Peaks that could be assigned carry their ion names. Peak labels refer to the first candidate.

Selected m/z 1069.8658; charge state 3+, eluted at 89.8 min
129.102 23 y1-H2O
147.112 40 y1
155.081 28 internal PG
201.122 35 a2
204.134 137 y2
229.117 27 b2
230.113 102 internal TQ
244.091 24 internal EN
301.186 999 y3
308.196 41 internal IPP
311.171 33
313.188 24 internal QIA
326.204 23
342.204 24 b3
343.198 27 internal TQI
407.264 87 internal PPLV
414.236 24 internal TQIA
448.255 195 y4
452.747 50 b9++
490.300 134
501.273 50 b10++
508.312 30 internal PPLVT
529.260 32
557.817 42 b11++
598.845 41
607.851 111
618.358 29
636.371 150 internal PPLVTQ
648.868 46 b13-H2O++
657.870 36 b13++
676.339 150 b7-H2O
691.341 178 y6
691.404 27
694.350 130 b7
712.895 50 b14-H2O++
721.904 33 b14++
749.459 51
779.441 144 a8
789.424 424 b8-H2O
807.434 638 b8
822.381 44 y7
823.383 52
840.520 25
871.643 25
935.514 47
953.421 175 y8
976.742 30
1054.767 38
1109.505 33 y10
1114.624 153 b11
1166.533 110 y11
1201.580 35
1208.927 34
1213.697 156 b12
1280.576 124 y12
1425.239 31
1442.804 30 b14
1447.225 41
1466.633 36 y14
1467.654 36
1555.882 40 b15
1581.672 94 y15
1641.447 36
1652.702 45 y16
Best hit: VELAGHSIPPLVTQIADGENGGVMMNEFPGK
Posterior probability: 99%
Elemental formula: C140H223N37O45S2; Precursor mass error: +0.5 ppm; Explained intensity: 85%; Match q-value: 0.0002; Order not fixed by the main ion series: V1-E2, A4-S7, G18-E19, G22-V23, N26-E27

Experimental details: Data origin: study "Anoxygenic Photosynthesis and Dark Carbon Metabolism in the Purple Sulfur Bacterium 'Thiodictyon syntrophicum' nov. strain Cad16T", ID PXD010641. This one is from Candidatus Thiodictyon syntrophicum str. Cad16. Conditions of this sample: strain: Cad16T; genome: GCA_002813775.1; material: cells from in situ dialysis bag culture; medium: autotrophic Pfennig's medium II; setting: Lake Cadagno chemocline, in situ. Protein cleavage by trypsin. Acquisition: HCD on Q Exactive.